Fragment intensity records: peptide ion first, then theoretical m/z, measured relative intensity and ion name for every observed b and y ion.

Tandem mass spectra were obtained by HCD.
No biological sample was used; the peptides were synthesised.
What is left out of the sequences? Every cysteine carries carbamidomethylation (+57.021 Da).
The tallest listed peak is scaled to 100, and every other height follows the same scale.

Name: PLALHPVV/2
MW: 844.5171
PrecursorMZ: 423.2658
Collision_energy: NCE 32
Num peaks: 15
118.086 4 y1
211.144 42 b2
217.155 14 y2
266.666 27 b5^2
282.181 55 b3
314.207 66 y3
315.192 15 b6^2
364.726 11 b7^2
395.265 26 b4
451.266 22 y4
532.324 100 b5
564.350 4 y5
629.377 4 b6
635.388 32 y6
748.472 29 y7

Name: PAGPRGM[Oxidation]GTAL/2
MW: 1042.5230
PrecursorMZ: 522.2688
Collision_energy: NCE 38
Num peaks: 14
132.102 100 y1
169.097 64 b2
203.139 62 y2
226.119 22 b3
342.168 21 b7^2
370.679 24 b8^2
421.203 67 b9^2
456.721 32 b10^2
479.272 21 b5
740.351 17 b8
841.398 50 b9
875.440 53 y9
912.436 38 b10
946.477 46 y10

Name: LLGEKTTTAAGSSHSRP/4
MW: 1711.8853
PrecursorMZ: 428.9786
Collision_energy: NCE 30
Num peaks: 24
116.071 11 y1
227.175 23 b2
248.635 22 y4^2
292.151 15 y5^2
335.667 17 y6^2
359.204 38 y3
364.178 34 y7^2
399.696 47 y8^2
434.225 27 y13^3
435.215 34 y9^2
485.739 26 y10^2
496.246 100 y15^3
533.941 39 y16^3
536.263 18 y11^2
565.806 8 b12^2
583.295 32 y5
586.786 33 y12^2
650.834 16 y13^2
670.327 25 y6
727.348 64 y7
743.866 6 y15^2
798.385 39 y8
869.422 18 y9
970.470 10 y10

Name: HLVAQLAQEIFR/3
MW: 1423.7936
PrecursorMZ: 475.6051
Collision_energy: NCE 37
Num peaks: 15
175.119 38 y1
251.150 67 b2
275.161 10 b5^2
322.187 30 y2
331.703 2 b6^2
350.219 41 b3
421.256 58 b4
435.271 41 y3
549.314 100 b5
564.314 51 y4
662.398 26 b6
692.373 77 y5
733.436 4 b7
763.410 38 y6
876.494 7 y7

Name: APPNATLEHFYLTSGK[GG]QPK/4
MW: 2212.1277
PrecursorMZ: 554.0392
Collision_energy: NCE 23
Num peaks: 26
147.113 2 y1
169.097 22 b2
244.166 4 y2
336.195 3 y5^2
379.711 4 y6^2
430.235 3 y7^2
539.769 4 b10^2
554.626 42 y13^3
611.988 1 y15^3
621.301 5 b11^2
641.843 2 y10^2
657.330 1 b17^3
671.383 6 y5
677.843 7 b12^2
682.353 100 y17^3
710.373 2 y11^2
714.704 4 y18^3
728.367 2 b13^2
758.416 9 y6
774.894 2 y12^2
831.436 1 y13^2
859.463 5 y7
917.478 3 y15^2
972.547 1 y8
974.500 2 y16^2
1135.611 2 y9

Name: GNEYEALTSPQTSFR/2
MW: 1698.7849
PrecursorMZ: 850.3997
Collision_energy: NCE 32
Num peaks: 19
172.072 20 b2
175.119 6 y1
301.114 33 b3
322.187 4 y2
409.219 6 y3
464.178 5 b4
510.267 5 y4
593.220 3 b5
638.326 2 y5
664.257 6 b6
735.378 57 y6
777.341 3 b7
822.410 61 y7
878.389 1 b8
923.458 100 y8
1036.542 49 y9
1107.579 55 y10
1236.622 29 y11
1399.685 10 y12

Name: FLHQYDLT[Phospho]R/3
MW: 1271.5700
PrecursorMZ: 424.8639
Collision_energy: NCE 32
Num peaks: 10
175.119 74 y1
261.160 13 b2
263.642 9 b4^2
356.133 8 y2
398.219 100 b3
402.687 15 b6^2
526.277 43 b4
584.244 11 y4
689.341 8 b5
804.367 23 b6

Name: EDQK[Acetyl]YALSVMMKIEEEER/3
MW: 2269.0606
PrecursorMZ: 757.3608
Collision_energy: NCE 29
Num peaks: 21
175.119 11 y1
304.162 15 y2
373.135 3 b3
433.204 5 y3
466.738 10 y7^2
543.241 4 b4
562.247 6 y4
597.778 12 y9^2
647.312 13 y10^2
690.828 32 y11^2
747.371 33 y12^2
782.889 79 y13^2
804.373 26 y6
864.421 100 y14^2
932.468 20 y7
949.474 30 y15^2
1013.503 4 y16^2
1063.509 19 y8
1194.549 16 y9
1293.618 6 y10
1380.650 5 y11

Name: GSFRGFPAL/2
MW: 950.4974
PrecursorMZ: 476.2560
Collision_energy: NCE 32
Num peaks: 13
132.102 37 y1
203.139 3 y2
300.192 23 y3
326.664 4 b6^2
375.190 32 b7^2
410.709 6 b8^2
448.230 8 b4
505.252 8 b5
652.320 100 b6
660.383 2 y6
749.373 3 b7
807.451 5 y7
820.410 62 b8